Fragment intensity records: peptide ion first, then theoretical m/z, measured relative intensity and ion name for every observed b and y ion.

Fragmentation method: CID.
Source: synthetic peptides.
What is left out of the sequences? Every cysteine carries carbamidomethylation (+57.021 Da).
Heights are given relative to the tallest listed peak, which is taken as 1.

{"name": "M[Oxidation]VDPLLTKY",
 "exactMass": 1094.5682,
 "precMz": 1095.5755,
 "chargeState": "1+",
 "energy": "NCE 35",
 "data": [[310.176, 0.01, "y2"], [362.138, 0.02, "b3"], [411.224, 0.03, "y3"], [459.191, 0.01, "b4"], [524.308, 0.05, "y4"], [572.275, 0.06, "b5"], [637.392, 0.01, "y5"], [685.359, 0.23, "b6"], [734.445, 1.00, "y6"], [786.407, 0.24, "b7"], [849.472, 0.05, "y7"], [914.502, 0.06, "b8"], [948.540, 0.01, "y8"]]}

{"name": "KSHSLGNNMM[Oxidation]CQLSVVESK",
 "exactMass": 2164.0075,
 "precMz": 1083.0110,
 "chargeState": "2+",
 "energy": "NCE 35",
 "data": [[363.187, 0.04, "y3"], [440.225, 0.06, "b4"], [462.256, 0.12, "y4"], [485.232, 0.01, "b9++"], [553.309, 0.03, "b5"], [558.750, 0.01, "b10++"], [561.324, 0.05, "y5"], [610.331, 0.01, "b6"], [648.356, 0.10, "y6"], [664.306, 0.01, "y11++"], [721.328, 0.02, "y12++"], [724.374, 0.06, "b7"], [759.337, 0.13, "b13++"], [761.440, 0.08, "y7"], [778.349, 0.01, "y13++"], [802.853, 0.11, "b14++"], [838.417, 0.06, "b8"], [852.387, 0.09, "b15++"], [889.499, 0.02, "y8"], [901.921, 0.10, "b16++"], [906.918, 0.03, "y16++"], [966.442, 0.40, "b17++"], [969.457, 0.07, "b9"], [975.448, 0.28, "y17++"], [1009.958, 0.22, "b18++"], [1018.964, 1.00, "y18++"], [1049.530, 0.14, "y9"], [1116.492, 0.06, "b10"], [1196.565, 0.05, "y10"], [1276.523, 0.01, "b11"], [1327.605, 0.07, "y11"], [1404.582, 0.05, "b12"], [1441.648, 0.04, "y12"], [1517.666, 0.11, "b13"], [1555.691, 0.08, "y13"], [1604.698, 0.04, "b14"], [1612.713, 0.13, "y14"], [1703.766, 0.09, "b15"], [1725.797, 0.04, "y15"], [1802.835, 0.10, "b16"], [1812.829, 0.08, "y16"], [1931.877, 0.01, "b17"]]}

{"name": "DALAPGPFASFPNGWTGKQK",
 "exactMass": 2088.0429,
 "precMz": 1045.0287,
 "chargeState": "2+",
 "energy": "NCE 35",
 "data": [[300.155, 0.01, "b3"], [371.193, 0.02, "b4"], [403.266, 0.01, "y3"], [460.288, 0.01, "y4"], [468.245, 0.01, "b5"], [525.267, 0.01, "b6"], [561.336, 0.03, "y5"], [622.320, 0.01, "b7"], [625.320, 0.01, "y11++"], [660.838, 0.01, "y12++"], [747.415, 0.01, "y6"], [769.388, 0.02, "b8"], [782.899, 0.05, "y14++"], [804.436, 0.04, "y7"], [811.410, 0.01, "y15++"], [840.425, 0.03, "b9"], [859.936, 1.00, "y16++"], [895.455, 0.25, "y17++"], [907.947, 0.01, "b18++"], [918.479, 0.01, "y8"], [927.457, 0.03, "b10"], [951.997, 0.03, "y18++"], [971.976, 0.02, "b19++"], [987.515, 0.12, "y19++"], [1015.532, 0.17, "y9"], [1074.526, 0.02, "b11"], [1162.600, 0.06, "y10"], [1171.578, 0.01, "b12"], [1249.632, 0.08, "y11"], [1285.621, 0.01, "b13"], [1320.670, 0.05, "y12"], [1342.643, 0.01, "b14"], [1467.738, 0.01, "y13"], [1564.791, 0.02, "y14"], [1621.812, 0.02, "y15"], [1629.770, 0.01, "b16"], [1686.791, 0.01, "b17"], [1718.865, 0.12, "y16"], [1789.902, 0.01, "y17"], [1942.945, 0.01, "b19"]]}

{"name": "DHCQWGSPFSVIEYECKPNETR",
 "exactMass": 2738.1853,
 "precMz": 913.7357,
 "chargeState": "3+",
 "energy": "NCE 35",
 "data": [[260.130, 0.01, "y4++"], [271.095, 0.01, "b4++"], [276.167, 0.06, "y2"], [364.134, 0.01, "b5++"], [372.704, 0.02, "y6++"], [405.209, 0.01, "y3"], [413.124, 0.07, "b3"], [436.161, 0.02, "b7++"], [452.719, 0.04, "y7++"], [484.688, 0.01, "b8++"], [517.240, 0.01, "y8++"], [519.252, 0.01, "y4"], [541.182, 0.11, "b4"], [558.222, 0.03, "b9++"], [598.772, 0.04, "y9++"], [601.738, 0.02, "b10++"], [616.305, 0.23, "y5"], [651.272, 0.03, "b11++"], [663.293, 0.04, "y10++"], [707.814, 0.03, "b12++"], [719.835, 0.09, "y11++"], [727.262, 0.12, "b5"], [744.400, 0.06, "y6"], [769.369, 0.06, "y12++"], [784.283, 0.09, "b6"], [871.315, 0.12, "b7"], [886.420, 0.06, "y14++"], [904.431, 0.36, "y7"], [918.388, 0.01, "b15++"], [934.946, 0.28, "y15++"], [968.368, 0.03, "b8"], [978.462, 0.18, "y16++"], [998.404, 0.03, "b16++"], [1006.973, 0.94, "y17++"], [1033.473, 0.13, "y8"], [1062.451, 0.02, "b17++"], [1100.012, 0.74, "y18++"], [1115.436, 0.04, "b9"], [1164.042, 0.36, "y19++"], [1196.536, 0.12, "y9"], [1202.468, 0.02, "b10"], [1232.520, 0.09, "b20++"], [1244.057, 1.00, "y20++"], [1283.044, 0.01, "b21++"], [1301.537, 0.05, "b11"], [1312.586, 0.01, "y21++"], [1325.579, 0.10, "y10"], [1414.621, 0.03, "b12"], [1438.663, 0.06, "y11"], [1537.732, 0.02, "y12"], [1543.663, 0.04, "b13"], [1624.764, 0.01, "y13"], [1706.727, 0.01, "b14"], [1835.769, 0.02, "b15"], [1868.885, 0.01, "y15"], [1955.917, 0.01, "y16"], [1995.800, 0.01, "b16"]]}

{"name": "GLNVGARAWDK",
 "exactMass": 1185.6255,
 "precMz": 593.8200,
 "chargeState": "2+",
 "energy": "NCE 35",
 "data": [[171.113, 0.01, "b2"], [262.140, 0.10, "y2"], [285.156, 0.26, "b3"], [338.182, 0.02, "y5++"], [384.224, 0.07, "b4"], [402.212, 0.04, "y7++"], [441.246, 0.01, "b5"], [448.219, 0.08, "y3"], [451.746, 0.12, "y8++"], [508.767, 0.68, "y9++"], [512.283, 0.04, "b6"], [519.256, 0.10, "y4"], [565.309, 0.05, "y10++"], [668.384, 0.14, "b7"], [675.357, 0.14, "y5"], [739.421, 0.10, "b8"], [746.394, 0.14, "y6"], [803.416, 1.00, "y7"], [902.484, 0.21, "y8"], [925.500, 0.31, "b9"], [1016.527, 0.10, "y9"], [1040.527, 0.61, "b10"]]}

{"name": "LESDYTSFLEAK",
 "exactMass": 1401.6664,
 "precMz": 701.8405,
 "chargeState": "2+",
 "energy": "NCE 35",
 "data": [[218.150, 0.03, "y2"], [243.134, 0.19, "b2"], [330.166, 0.03, "b3"], [347.193, 0.07, "y3"], [445.193, 0.05, "b4"], [460.277, 0.06, "y4"], [479.748, 0.01, "y8++"], [537.261, 0.01, "y9++"], [580.777, 0.03, "y10++"], [607.345, 0.08, "y5"], [608.256, 0.10, "b5"], [645.298, 0.02, "y11++"], [694.377, 0.18, "y6"], [709.304, 0.01, "b6"], [795.425, 0.32, "y7"], [796.336, 0.06, "b7"], [943.404, 0.03, "b8"], [958.488, 0.18, "y8"], [1056.488, 0.05, "b9"], [1073.515, 0.10, "y9"], [1160.547, 1.00, "y10"], [1185.531, 0.07, "b10"], [1256.568, 0.02, "b11"], [1289.590, 0.03, "y11"]]}